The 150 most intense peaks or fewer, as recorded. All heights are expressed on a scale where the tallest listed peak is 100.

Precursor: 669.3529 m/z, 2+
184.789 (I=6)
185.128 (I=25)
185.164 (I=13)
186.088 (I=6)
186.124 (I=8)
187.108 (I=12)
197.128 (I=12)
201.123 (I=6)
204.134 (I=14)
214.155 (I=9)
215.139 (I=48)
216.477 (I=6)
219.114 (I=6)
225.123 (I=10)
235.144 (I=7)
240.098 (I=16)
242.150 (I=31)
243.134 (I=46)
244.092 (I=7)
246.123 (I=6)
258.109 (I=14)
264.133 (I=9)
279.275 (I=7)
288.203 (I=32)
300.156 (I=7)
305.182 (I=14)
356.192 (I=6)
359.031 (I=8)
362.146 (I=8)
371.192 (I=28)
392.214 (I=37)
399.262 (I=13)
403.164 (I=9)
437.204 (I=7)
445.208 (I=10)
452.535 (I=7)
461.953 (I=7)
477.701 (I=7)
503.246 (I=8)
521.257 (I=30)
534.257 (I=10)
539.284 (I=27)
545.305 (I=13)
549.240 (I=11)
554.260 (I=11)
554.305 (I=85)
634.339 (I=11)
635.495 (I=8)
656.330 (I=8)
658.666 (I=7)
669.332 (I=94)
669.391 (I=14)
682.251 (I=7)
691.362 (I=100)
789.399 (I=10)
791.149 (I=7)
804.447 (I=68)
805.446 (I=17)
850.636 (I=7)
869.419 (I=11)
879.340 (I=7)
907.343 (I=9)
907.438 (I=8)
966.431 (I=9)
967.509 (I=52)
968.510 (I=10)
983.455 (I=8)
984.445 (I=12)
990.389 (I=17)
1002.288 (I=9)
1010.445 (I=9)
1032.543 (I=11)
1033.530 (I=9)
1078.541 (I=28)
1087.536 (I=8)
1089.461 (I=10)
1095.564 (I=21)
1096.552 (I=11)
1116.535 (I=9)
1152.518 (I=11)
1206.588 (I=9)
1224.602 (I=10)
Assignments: 204.134 = y2 +GK, 305.182 = y3 +T, 392.214 = y4 +S, 521.257 = y5 +E, 634.339 = y6 +I, 691.362 = y7 +G, 804.447 = y8 +L, 967.509 = y9 +Y, 1095.564 = y10 +Q, 1224.602 = y11 +E, 243.134 = b2 +IE, 371.192 = b3 +Q, 534.257 = b4 +Y, 186.124 = y2-H2O, 187.108 = y2-NH3, 503.246 = y5-H2O, 1078.541 = y10-NH3, 539.284 = y10-H2O++, 225.123 = b2-H2O, 215.139 = a2, 240.098 = internal-EQ-H2O, 258.109 = internal-EQ, 300.156 = internal-GIE, 805.446 = y8 iso1, 968.510 = y9 iso1
Candidate: IEQYLGIESTGK (confident)
Elemental formula: C59H96N14O21
Error: +2.8 ppm
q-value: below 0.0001
Organism: Chlorobaculum tepidum
Order not fixed by the main ion series: G11-K12

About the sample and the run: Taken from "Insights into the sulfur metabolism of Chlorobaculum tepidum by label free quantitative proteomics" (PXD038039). Biological source: Chlorobaculum tepidum TLS. Conditions of this sample: material: whole cell lysate; time: 40 hours post incubation. The digest was prepared with trypsin. Fragmented by HCD.